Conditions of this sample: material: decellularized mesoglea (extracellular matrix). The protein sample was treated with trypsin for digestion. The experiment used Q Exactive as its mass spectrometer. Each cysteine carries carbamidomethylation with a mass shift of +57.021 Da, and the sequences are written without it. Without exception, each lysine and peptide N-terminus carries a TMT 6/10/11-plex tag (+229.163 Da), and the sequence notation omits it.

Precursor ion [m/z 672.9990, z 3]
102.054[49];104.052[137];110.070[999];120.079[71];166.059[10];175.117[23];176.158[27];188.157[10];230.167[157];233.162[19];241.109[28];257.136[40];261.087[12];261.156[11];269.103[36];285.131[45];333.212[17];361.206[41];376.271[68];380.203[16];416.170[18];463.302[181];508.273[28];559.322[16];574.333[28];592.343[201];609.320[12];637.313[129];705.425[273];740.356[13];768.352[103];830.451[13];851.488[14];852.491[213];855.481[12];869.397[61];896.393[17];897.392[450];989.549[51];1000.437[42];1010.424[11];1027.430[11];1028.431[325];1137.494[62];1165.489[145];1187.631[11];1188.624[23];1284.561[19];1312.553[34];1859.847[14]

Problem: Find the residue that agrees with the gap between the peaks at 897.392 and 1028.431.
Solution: The observed gap, 131.039, agrees with the residue mass of methionine (M), 131.040.

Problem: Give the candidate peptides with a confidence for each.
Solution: MFEMEMHFLESK - 99%

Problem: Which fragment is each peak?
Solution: 376.271 = y1 | 463.302 = y2 | 592.343 = y3 | 705.425 = y4 | 852.491 = y5 | 989.549 = y6 | 361.206 = b1 | 508.273 = b2 | 637.313 = b3 | 768.352 = b4 | 897.392 = b5 | 1028.431 = b6 | 1165.489 = b7 | 1312.553 = b8 | 574.333 = y3-18 | 1010.424 = b6-18 | 333.212 = a1 | 609.320 = a3 | 740.356 = a4 | 869.397 = a5 | 1000.437 = a6 | 1137.494 = a7 | 1284.561 = a8 | 233.162 = internal FL-28 | 241.109 = internal MH-28 | 257.136 = internal HF-28 | 261.087 = internal EM | 261.156 = internal FL | 269.103 = internal MH | 285.131 = internal HF | 416.170 = internal MHF | 102.054 = Imm-E | 104.052 = Imm-M | 110.070 = Imm-H | 120.079 = Imm-F | 230.167 = cleaved tag

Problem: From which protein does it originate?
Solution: Protein kinase domain-containing protein (NEMVEDRAFT_v1g82599, A7RIM4), residues 706 to 717.

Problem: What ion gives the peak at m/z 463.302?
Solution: Peak at m/z 463.302, assigned y2: the last 2 residues (SK), charge 1+.

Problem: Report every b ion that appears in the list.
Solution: b1, b2, b3, b4, b5, b6, b7 and b8.

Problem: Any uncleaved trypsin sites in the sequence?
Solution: No missed cleavages.